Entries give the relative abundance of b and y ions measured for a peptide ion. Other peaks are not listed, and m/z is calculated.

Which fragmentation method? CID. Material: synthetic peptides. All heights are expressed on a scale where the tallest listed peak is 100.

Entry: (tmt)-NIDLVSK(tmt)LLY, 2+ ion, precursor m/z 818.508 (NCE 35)
344.213	9	b1
457.297	7	b2
572.324	48	b3
614.887	40	b7^2
671.429	81	b8^2
685.408	11	b4
727.971	100	b9^2
765.507	5	y4
784.477	13	b5
852.539	18	y5
871.509	4	b6
951.608	8	y6
1064.692	37	y7
1179.719	13	y8
1292.803	5	y9

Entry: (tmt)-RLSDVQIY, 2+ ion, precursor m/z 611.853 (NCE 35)
182.081	1	y1
295.165	6	y2
351.211	52	b4^2
386.271	2	b1
400.745	7	b5^2
464.774	100	b6^2
499.355	3	b2
521.316	58	b7^2
522.292	60	y4
586.387	2	b3
701.414	26	b4
800.483	9	b5
928.541	39	b6
1041.625	4	b7

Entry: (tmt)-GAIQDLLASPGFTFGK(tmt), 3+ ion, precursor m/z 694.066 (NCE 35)
358.229	1	b2
376.276	17	y1
414.744	5	y5^2
433.297	67	y2
471.313	34	b3
491.782	100	y7^2
535.298	46	y8^2
570.816	9	y9^2
580.366	43	y3
599.371	6	b4
627.358	17	y10^2
681.413	36	y4
683.900	12	y11^2
714.398	18	b5
805.443	3	y13^2
827.482	31	b6
828.482	22	y5
861.985	3	y14^2
885.503	17	y6
897.504	2	y15^2
940.567	31	b7
982.556	58	y7
1011.604	41	b8
1069.588	12	y8
1098.636	48	b9
1140.625	4	y9
1253.709	1	y10

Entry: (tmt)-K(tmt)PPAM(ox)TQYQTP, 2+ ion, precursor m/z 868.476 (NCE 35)
587.428	34	b1
614.860	6	b7^2
696.391	10	b8^2
760.421	37	b9^2
810.945	100	b10^2
852.571	1	b4
999.606	2	b5
1100.654	1	b6
1149.525	18	y10
1228.712	3	b7
1391.776	3	b8

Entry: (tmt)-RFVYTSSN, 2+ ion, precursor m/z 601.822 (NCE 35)
220.093	8	y2
307.125	5	y3
386.271	10	b1
398.239	18	b4^2
408.173	6	y4
448.763	26	b5^2
492.279	24	b6^2
533.340	15	b2
535.795	100	b7^2
571.236	48	y5
632.408	27	b3
670.304	6	y6
795.471	19	b4
817.373	3	y7
896.519	10	b5
983.551	11	b6
1070.583	8	b7

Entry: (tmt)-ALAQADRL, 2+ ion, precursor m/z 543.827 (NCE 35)
288.203	100	y2
301.207	25	b1
403.230	3	y3
414.291	27	b2
474.267	6	y4
478.280	13	b7^2
485.328	23	b3
602.326	6	y5
613.387	24	b4
673.363	15	y6
684.424	14	b5
786.447	10	y7
799.451	66	b6

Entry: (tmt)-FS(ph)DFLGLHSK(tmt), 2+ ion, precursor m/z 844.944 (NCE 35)
376.276	63	y1
377.239	20	b1
385.740	2	y5^2
463.308	31	y2
515.816	2	y7^2
544.237	11	b2
573.329	3	y8^2
600.367	40	y3
613.794	14	b8^2
656.829	33	y9^2
657.310	100	b9^2
659.264	45	b3
713.451	20	y4
770.472	52	y5
806.332	31	b4
883.556	20	y6
919.416	28	b5
976.438	7	b6
1030.625	82	y7
1089.522	18	b7
1145.652	27	y8
1226.581	10	b8
1312.650	12	y9
1313.613	8	b9

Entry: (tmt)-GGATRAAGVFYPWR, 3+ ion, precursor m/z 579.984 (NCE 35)
175.119	8	y1
229.629	5	y3^2
287.192	2	b1
336.703	15	b5^2
344.213	3	b2
361.198	1	y2
372.222	1	b6^2
407.740	3	b7^2
415.250	7	b3
434.229	2	y6^2
436.251	6	b8^2
458.251	19	y3
485.785	26	b9^2
498.259	5	y8^2
516.298	7	b4
533.777	9	y9^2
559.319	56	b10^2
611.828	2	y10^2
621.314	14	y4
640.851	100	b11^2
662.352	5	y11^2
689.377	12	b12^2
697.870	23	y12^2
726.381	15	y13^2
768.383	70	y5
782.417	31	b13^2
814.473	2	b7
867.451	6	y6
871.495	1	b8
924.473	9	y7
995.510	5	y8
1066.547	9	y9
1117.632	3	b10
1280.695	2	b11

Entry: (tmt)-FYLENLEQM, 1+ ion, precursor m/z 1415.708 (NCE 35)
540.302	12	b2
653.386	18	b3
782.429	36	b4
896.472	50	b5
1009.556	61	b6
1039.476	2	y8
1138.598	100	b7
1266.657	82	b8

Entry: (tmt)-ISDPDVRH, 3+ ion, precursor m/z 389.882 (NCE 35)
156.077	4	y1
206.127	14	y3^2
312.178	100	y2
411.246	8	y3
506.785	7	b7^2
526.273	5	y4
545.313	55	b3
757.393	6	b5

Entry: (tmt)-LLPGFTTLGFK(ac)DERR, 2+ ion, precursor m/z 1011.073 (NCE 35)
331.220	11	y2
343.254	68	b1
456.338	100	b2
460.263	38	y3
475.246	2	y7^2
531.788	3	y8^2
553.391	4	b3
575.290	5	y4
582.312	2	y9^2
610.413	6	b4
632.836	3	y10^2
706.370	5	y11^2
723.932	3	b11^2
734.881	9	y12^2
745.395	5	y5
757.481	18	b5
781.445	5	b12^2
783.407	74	y13^2
839.949	42	y14^2
845.966	8	b13^2
858.529	17	b6
892.464	7	y6
924.017	78	b14^2
949.485	15	y7
959.576	28	b7
1062.569	3	y8
1072.660	27	b8
1129.682	15	b9
1163.617	8	y9
1264.664	6	y10
1276.750	11	b10
1411.733	4	y11
1446.856	16	b11
1468.754	4	y12
1561.883	90	b12
1565.807	29	y13
1678.891	4	y14
1690.925	33	b13
1847.026	68	b14